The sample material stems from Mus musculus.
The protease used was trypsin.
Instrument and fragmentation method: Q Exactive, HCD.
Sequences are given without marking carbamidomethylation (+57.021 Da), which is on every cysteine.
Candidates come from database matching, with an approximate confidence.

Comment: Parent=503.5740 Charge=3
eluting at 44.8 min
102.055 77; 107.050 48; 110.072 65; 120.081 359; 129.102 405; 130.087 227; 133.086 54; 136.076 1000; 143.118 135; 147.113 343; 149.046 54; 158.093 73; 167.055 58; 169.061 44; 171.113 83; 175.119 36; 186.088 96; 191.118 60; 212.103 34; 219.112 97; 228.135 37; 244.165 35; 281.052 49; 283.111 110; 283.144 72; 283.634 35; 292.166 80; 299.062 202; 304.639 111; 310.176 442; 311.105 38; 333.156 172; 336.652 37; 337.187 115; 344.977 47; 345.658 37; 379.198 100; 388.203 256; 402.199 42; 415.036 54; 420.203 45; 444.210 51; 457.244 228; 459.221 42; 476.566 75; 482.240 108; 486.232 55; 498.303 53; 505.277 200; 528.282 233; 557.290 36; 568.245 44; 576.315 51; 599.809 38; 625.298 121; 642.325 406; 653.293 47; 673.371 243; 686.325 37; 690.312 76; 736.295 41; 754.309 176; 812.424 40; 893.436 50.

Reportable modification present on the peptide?
Yes, this peptide has oxidation on M1.

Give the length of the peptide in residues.
12 amino acid residues.

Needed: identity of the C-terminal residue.
Lysine, i.e. K.

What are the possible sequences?
M(ox)YKEEGLNAFYK [99%]

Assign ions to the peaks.
102.055 [imm E], 120.081 [imm F], 129.102 [y1-H2O], 130.087 [y1-NH3], 136.076 [imm Y], 143.118 [int GL-CO], 147.113 [y1], 158.093 [int NA-CO], 171.113 [int GL], 186.088 [int NA], 191.118 [int AF-CO], 219.112 [int AF], 228.135 [int LN], 283.111 [a2], 292.166 [y2-H2O], 310.176 [y2], 311.105 [b2], 333.156 [int NAF], 444.210 [int KEEG], 457.244 [y3], 482.240 [parent-CH4SO(3+)], 528.282 [y4], 568.245 [b4], 599.809 [y10(2+)], 625.298 [y5-NH3], 642.325 [y5], 690.312 [b6-CH4SO], 736.295 [b6-H2O], 754.309 [b6], 812.424 [y7]